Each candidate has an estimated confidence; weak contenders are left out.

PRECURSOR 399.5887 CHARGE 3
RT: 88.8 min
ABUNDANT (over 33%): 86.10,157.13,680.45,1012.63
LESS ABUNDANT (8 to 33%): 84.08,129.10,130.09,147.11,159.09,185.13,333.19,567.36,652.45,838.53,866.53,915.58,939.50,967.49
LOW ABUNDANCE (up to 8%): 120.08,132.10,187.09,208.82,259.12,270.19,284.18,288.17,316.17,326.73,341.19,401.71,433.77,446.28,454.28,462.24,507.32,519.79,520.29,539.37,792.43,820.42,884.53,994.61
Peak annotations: {"Imm-K-NH3": 84.08, "Imm-L/I": 86.10, "y1-H2O": 129.10, "y1-NH3": 130.09, "y1": 147.11, "a2": 157.13, "Imm-W": 159.09, "b2": 185.13, "y2-NH3": 316.17, "y2": 333.19, "int PSR": 341.19, "y3": 446.28, "int LPSR": 454.28, "int PSRIL": 567.36, "int PSRILL": 680.45, "y7": 915.58, "y8": 1012.63}
Assignment: ALPSRILLWK (probable)
Mods: none
Monoisotopic mass: 1195.7441 Da
Share of listed intensity explained: 73%
Measured neutral mass: 1195.744 Da
Order not shown by the fragments: A1-L2, S4-L7

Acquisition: The origin of the sample is Homo sapiens. Sample details: material: ovarian tumor tissue; clinical group: high-grade serous ovarian carcinoma; extract: MHC class I immunoprecipitated peptides (W6/32). Prep note: protease digestion skipped. The spectra were recorded on Q Exactive HF.